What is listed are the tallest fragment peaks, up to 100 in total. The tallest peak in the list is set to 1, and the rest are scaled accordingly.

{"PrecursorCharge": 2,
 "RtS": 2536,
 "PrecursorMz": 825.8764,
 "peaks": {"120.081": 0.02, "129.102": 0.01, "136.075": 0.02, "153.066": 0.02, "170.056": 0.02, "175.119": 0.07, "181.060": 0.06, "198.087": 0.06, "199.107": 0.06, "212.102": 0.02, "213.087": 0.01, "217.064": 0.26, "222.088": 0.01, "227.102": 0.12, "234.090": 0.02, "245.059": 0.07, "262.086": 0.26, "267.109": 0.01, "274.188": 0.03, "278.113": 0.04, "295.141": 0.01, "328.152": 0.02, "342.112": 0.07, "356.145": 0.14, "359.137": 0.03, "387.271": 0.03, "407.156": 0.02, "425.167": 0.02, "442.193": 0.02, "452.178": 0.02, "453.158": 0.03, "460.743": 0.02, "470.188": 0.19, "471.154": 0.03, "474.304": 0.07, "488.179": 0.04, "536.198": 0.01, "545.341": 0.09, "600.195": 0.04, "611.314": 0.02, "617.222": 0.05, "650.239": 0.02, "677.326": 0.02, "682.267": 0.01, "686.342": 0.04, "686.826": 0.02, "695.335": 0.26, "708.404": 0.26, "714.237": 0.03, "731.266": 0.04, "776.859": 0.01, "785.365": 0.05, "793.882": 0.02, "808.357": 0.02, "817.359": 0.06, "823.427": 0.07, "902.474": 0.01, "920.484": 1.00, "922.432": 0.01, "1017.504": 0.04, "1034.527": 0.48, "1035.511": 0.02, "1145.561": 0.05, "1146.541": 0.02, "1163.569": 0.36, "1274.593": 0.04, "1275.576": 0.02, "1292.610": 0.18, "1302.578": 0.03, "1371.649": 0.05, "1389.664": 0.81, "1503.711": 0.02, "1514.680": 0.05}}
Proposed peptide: M(ox)NPEENPDYASLVR
Estimated probability: 0.99
Formula: C69H107N19O26S
Mass error: +1.6 ppm
Intensity explained: 86%
Protein match: RNA helicase (SMACR_04342, A0A8S9A3V3)
Position in protein: 2043-2056
Precursor neutral mass: 1649.738 Da
Residues whose order the peaks leave open: none
Fragment ions:
920.484  y8
1389.664  y12
1034.527  y9
1163.569  y10
262.086  b2
708.404  y6
695.335  y12^2
470.188  internal-NPEE
1292.610  y11
356.145  internal-PEE
227.102  internal-PE
545.341  y5
175.119  y1
474.304  y4
342.112  b3-NH3
823.427  y7
245.059  b2-NH3
817.359  parent-NH3^2
198.087  b2-CH4SO
199.107  internal-PE-CO
1145.561  y10-H2O
1371.649  y12-H2O
617.222  b5
488.179  b4
1274.593  y11-H2O
600.195  b5-NH3
1017.504  y9-NH3
731.266  b6
471.154  b4-NH3
359.137  b3
714.237  b6-NH3
274.188  y2
387.271  y3
686.826  y12-NH3^2
1275.576  y11-NH3
460.743  y8^2
136.075  Imm-Y
1503.711  y13
1146.541  y10-NH3
212.102  internal-NP
234.090  a2
902.474  y8-H2O
682.267  internal-PEENPD
295.141  b3-CH4SO
213.087  internal-PD

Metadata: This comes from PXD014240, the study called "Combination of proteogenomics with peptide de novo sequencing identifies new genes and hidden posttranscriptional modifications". The analysed material came from Sordaria macrospora. Sample conditions: strain: R19027 (wild type); genotype: wild type; genome: PRJNA391581; material: mycelium; time: 7 days; medium: BMM liquid medium; method: trypsin digestion, pH 8. Peptides were generated by digestion with trypsin.